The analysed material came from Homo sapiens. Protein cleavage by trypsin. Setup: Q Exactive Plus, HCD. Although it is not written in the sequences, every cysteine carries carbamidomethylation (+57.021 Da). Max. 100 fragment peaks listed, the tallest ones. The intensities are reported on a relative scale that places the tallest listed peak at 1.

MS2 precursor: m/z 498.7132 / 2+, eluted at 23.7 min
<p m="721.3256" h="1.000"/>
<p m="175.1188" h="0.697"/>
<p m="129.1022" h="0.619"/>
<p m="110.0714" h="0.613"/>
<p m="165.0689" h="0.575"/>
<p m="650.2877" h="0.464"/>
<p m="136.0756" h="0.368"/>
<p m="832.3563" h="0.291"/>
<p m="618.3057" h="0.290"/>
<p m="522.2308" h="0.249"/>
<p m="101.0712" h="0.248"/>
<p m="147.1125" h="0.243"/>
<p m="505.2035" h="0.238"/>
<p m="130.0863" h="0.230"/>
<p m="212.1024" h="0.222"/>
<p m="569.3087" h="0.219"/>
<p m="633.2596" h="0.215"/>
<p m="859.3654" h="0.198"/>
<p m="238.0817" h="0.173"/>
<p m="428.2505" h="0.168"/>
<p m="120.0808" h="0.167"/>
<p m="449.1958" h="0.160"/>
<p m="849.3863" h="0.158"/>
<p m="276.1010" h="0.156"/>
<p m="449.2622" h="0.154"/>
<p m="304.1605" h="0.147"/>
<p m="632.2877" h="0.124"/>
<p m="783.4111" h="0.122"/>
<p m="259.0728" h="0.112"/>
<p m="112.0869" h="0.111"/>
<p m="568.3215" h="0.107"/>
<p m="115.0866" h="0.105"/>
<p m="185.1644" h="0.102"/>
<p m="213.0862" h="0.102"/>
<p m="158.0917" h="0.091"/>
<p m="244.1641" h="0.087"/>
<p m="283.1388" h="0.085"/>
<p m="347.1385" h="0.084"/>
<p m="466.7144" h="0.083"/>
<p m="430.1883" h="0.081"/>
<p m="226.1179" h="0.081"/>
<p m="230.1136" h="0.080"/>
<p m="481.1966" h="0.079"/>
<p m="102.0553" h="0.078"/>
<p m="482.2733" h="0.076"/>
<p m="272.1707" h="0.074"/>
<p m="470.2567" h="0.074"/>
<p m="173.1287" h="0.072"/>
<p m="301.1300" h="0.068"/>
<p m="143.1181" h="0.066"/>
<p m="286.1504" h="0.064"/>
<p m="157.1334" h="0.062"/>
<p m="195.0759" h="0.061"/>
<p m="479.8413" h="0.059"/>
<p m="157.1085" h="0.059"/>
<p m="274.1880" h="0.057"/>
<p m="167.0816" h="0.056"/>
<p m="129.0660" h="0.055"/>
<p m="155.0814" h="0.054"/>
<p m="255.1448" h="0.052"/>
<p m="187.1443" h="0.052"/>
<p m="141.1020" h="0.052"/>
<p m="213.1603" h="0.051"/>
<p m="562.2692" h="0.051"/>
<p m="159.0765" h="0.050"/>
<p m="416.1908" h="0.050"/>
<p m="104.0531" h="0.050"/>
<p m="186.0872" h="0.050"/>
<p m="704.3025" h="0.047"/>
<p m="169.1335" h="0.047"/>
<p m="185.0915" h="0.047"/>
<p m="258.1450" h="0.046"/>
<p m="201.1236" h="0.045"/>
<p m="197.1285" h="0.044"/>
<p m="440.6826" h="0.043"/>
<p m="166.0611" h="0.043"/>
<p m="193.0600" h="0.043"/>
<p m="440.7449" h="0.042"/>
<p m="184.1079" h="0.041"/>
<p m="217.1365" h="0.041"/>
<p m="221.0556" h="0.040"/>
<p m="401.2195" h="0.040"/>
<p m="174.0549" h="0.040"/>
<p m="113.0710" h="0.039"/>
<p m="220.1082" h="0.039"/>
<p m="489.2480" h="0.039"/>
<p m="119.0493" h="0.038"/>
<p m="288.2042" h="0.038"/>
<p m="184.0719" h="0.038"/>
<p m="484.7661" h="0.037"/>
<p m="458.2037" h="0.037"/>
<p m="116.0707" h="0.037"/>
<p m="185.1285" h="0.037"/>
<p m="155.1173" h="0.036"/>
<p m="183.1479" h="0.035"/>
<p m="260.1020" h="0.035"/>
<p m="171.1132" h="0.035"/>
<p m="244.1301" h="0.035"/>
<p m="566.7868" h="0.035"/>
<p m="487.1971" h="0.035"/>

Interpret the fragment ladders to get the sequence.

Precursor at m/z 498.7132 and 2+, hence neutral mass 995.412 Da.

y fragments, read from the C-terminus, starting with one water and one proton (19.018):
y1 175.1188: +156.1010 = R
y2 304.1605: +129.0417 = E
y(n) 522.2308: +218.0703 = possibly A + M(+15.99), or M + S (order not shown)
y(n) 650.2877: +128.0569 = Q
y(n) 721.3256: +71.0379 = A
y(n) 849.3863: +128.0607 = Q
What is left from the last y ion to MH+: 147.03 = M(+15.99)

b ladder as read from the N-terminus, with a proton (1.007) as the base:
b2 276.1010: +275.0937 = possibly M(+15.99) + Q (order not shown)
b3 347.1385: +71.0375 = A

Reading, N- to C-terminus: M[Oxidation]QAQ[gap 218.0703]ER (unresolved stretches are given as masses).

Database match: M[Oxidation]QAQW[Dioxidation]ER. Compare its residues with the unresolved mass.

218.0703 = W[Dioxidation] (calculated 218.069)
The whole peptide comes to 995.413 Da, against 995.412 measured.

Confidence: probable
Assigned peaks: 101.0712: imm(Q), 102.0553: imm(E), 104.0531: imm(M), 112.0869: imm(R-17), 157.1085: y1-18, 158.0917: y1-17, 175.1188: y1, 212.1024: b2-64, 259.0728: b2-17, 276.1010: b2, 283.1388: b3-64, 286.1504: y2-18, 304.1605: y2, 347.1385: b3, 416.1908: y6-18(2+), 466.7144: prec-64(2+), 505.2035: y3-17, 522.2308: y3, 633.2596: y4-17, 650.2877: y4, 704.3025: y5-17, 721.3256: y5, 832.3563: y6-17, 849.3863: y6